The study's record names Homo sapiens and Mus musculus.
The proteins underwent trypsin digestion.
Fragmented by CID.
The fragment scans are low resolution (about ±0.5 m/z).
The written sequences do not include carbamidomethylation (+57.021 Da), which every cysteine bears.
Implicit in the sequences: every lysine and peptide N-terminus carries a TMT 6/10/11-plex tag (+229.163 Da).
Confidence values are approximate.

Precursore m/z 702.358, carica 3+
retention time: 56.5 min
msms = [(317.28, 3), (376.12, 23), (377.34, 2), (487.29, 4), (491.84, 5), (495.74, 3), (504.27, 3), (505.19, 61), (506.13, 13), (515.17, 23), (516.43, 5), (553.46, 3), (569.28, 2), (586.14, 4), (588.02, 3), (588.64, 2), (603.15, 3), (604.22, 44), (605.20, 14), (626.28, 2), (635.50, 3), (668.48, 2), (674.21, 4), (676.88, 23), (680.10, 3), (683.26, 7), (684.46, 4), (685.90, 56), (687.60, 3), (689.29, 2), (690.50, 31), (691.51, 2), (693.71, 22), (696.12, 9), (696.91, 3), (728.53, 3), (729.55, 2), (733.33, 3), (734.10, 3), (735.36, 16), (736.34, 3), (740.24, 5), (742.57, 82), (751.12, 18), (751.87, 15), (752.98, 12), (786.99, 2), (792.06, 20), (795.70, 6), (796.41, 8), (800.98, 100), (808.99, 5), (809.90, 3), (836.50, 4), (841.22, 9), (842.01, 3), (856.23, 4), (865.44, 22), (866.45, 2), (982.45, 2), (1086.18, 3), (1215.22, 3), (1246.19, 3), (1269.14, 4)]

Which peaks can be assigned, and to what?
376.12	y1 +K
505.19	y2 +E
604.22	y3 +V
735.36	y4 +M
683.26	y10(2+)
795.70	y12(2+) +PQ
515.17	b3 +SPT
740.24	b5 +PQ
982.45	b7 +NQ
685.90	b11(2+)
751.12	b12(2+) +M
800.98	b13(2+) +V
865.44	b14(2+) +E
676.88	b11-H2O(2+)
742.57	b12-H2O(2+)
856.23	b14-H2O(2+)
506.13	y2+i
605.20	y3+i
736.34	y4+i

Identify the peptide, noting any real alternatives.
SPTPQNQDGDTMVEK, probability 99%

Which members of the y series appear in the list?
y1, y2, y3, y4, y10 and y12.

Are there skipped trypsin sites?
It has none.

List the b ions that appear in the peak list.
b3, b5, b7, b11, b12, b13 and b14.